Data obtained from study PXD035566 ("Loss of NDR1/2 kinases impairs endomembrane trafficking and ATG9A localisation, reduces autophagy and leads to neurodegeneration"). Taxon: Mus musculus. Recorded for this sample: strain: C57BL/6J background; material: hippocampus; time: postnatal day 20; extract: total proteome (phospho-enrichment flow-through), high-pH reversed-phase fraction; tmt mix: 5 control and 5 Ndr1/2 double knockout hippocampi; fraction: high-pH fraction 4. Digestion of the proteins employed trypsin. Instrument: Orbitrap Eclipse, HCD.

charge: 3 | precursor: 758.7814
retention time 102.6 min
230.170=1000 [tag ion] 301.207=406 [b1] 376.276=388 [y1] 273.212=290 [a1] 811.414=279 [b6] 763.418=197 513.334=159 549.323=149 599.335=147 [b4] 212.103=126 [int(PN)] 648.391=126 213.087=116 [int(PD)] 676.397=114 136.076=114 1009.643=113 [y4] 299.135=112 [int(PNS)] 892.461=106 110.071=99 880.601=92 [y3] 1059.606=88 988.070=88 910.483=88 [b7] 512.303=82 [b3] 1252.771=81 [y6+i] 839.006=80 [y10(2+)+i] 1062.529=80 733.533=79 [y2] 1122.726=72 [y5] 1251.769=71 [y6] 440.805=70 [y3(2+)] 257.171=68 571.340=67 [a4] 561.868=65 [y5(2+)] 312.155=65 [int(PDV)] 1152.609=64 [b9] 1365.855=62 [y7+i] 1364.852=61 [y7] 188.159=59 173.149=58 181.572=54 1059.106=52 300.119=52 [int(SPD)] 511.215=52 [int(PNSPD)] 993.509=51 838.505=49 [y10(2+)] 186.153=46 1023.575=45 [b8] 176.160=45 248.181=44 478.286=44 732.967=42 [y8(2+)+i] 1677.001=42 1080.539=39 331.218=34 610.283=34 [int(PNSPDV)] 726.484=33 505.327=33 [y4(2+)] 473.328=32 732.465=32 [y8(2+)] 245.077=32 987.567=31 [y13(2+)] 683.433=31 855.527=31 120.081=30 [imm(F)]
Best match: (tmt)-APNSPDVLEIEFK(tmt)K(tmt) (secure, 99%)
Theoretical neutral mass: 2273.3240 Da | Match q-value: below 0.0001 | Protein: Argininosuccinate synthase (Ass1, P16460) | Residues: 216-229 | Residues whose order the peaks leave open: P2-N3, P5-D6
Likely co-fragmented peptide: (tmt)-TFAVDETSVSGYIYHK(tmt) (3+, m/z 759.07): b2 478.286, y2 513.334, b3 549.323, b4 648.391, y3 676.397, b5 763.418, b6 892.461, b7 993.509, b8 1080.539